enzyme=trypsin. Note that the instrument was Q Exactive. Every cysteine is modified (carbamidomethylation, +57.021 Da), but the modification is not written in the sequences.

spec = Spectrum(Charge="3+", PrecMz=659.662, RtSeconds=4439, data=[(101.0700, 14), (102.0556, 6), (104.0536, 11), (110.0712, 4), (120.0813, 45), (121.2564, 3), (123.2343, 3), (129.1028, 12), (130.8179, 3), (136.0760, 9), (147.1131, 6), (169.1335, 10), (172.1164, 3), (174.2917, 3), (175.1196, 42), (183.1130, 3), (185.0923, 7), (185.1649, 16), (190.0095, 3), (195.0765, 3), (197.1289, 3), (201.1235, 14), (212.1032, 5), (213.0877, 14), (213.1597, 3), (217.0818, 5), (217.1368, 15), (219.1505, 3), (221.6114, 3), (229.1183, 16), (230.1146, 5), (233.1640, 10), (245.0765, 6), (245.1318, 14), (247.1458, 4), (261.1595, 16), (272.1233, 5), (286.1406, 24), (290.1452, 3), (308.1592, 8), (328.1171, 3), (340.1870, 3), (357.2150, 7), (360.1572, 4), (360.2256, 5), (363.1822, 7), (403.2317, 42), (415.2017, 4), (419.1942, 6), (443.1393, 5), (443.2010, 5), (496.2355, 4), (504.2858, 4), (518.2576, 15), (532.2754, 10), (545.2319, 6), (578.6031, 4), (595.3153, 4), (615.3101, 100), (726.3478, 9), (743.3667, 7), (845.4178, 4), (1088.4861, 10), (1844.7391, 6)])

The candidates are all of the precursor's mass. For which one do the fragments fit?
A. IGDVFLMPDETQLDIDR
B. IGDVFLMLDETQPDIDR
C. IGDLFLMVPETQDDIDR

Which one? B, IGDVFLMLDETQPDIDR. Ion matches (b and y): 6 for A, 10 for B and 6 for C.

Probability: 98%
Labelled peaks: 101.07 = Q immonium; 102.06 = E immonium; 104.05 = M immonium; 120.08 = F immonium; 175.12 = y1+; 185.09 = int PD-CO; 201.12 = int LD-CO; 212.10 = int TQ-H2O; 213.09 = int PD; 217.08 = int DE-CO; 217.14 = int LM-CO; 219.15 = int VF-CO; 229.12 = int LD; 230.11 = int TQ; 233.16 = int FL-CO; 245.08 = int DE; 245.13 = int LM; 247.15 = int VF; 261.16 = int FL; 272.12 = int GDV; 286.14 = b3+; 290.15 = y2+; 308.16 = y5++; 360.16 = int MLD; 360.23 = int VFL; 363.18 = y6-H2O++; 403.23 = y3+; 419.19 = int GDVF; 504.29 = a5+; 518.26 = y4+; 532.28 = b5+; 615.31 = y5+; 726.35 = y6-NH3+; 743.37 = y6+; 1088.49 = y9+